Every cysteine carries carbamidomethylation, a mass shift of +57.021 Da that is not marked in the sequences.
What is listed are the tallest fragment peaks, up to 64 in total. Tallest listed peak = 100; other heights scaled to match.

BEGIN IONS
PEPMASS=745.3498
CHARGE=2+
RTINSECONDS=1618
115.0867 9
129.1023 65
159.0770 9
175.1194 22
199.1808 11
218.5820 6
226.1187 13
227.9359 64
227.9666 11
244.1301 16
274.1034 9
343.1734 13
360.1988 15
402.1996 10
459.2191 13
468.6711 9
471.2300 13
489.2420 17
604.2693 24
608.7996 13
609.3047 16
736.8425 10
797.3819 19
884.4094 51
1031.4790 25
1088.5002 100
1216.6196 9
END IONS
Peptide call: TGDKGFSSTFTGER
P(correct): 99%
Alternatives: none
Modifications: none | Molecular formula: C63H96N18O24 | Error: +0.4 ppm | Backbone bonds with an ion: 8 of 13 | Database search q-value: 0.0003 | Order taken from the database: T1-G2, S8-T9, F10-E13
Matched peaks: [(1088.5002, "y10"), (884.4094, "y8"), (1031.4790, "y9"), (175.1194, "y1"), (797.3819, "y7"), (609.3047, "y5"), (244.1301, "internal DK"), (608.7996, "y11(2+)"), (343.1734, "y3-18"), (459.2191, "b5"), (402.1996, "b4"), (736.8425, "precursor-17(2+)"), (159.0770, "b2"), (274.1034, "b3")]

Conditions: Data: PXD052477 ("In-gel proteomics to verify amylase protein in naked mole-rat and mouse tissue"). The study's record names Mus musculus and Heterocephalus glaber. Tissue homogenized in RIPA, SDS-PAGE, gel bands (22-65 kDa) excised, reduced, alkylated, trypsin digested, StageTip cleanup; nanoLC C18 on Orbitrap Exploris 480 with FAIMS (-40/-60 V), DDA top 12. Recorded for this sample: extract: in-gel tryptic digest. Proteins were cut into peptides with trypsin. The mass spectrometer used was Orbitrap Exploris 480, with HCD as the fragmentation method.